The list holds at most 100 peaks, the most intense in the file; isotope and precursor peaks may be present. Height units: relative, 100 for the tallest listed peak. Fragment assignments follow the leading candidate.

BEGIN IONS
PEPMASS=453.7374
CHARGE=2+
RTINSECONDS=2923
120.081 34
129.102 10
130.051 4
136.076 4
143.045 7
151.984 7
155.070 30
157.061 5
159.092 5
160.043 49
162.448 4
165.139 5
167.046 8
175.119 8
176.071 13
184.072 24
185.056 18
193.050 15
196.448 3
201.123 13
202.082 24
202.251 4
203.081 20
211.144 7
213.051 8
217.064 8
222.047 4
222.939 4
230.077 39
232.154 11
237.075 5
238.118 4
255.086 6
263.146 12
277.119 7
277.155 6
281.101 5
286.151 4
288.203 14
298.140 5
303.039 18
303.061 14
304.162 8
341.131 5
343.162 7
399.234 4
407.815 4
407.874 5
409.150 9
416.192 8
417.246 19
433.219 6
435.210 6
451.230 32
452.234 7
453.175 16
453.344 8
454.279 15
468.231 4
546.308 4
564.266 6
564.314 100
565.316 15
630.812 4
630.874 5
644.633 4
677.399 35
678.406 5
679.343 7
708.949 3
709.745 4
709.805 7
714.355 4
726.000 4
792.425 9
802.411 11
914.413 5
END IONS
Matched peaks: y4 = 564.314, b2 = 230.077, y5 = 677.399, F immonium = 120.081, y3 = 451.230, a2 = 202.082, y4 isotope = 565.316, y6 = 792.425, b2-NH3 = 213.051, y1 = 175.119, b3 = 343.162, y3 isotope = 452.234, y3-H2O = 433.219, y5 isotope = 678.406, y4-H2O = 546.308
Top hit: NDLIEFR
Confidence in the match: very high
Modifications: none; Theoretical neutral mass: 905.4607 Da; Matched intensity: 37%; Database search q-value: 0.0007; Peptide ends: one end was not made by the enzyme; Order taken from the database: E5-F6

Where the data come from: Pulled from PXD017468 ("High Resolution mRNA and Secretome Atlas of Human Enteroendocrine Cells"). Source species: Homo sapiens. Recorded for this sample: material: organoid conditioned medium; treatment: forskolin; dose: 10 µM; time: 24 h secretion after 5 days differentiation; extract: 10 kDa filtrate, endogenous peptides. Protease for the digest: trypsin. The spectra come from Q Exactive HF, and fragmentation was by HCD.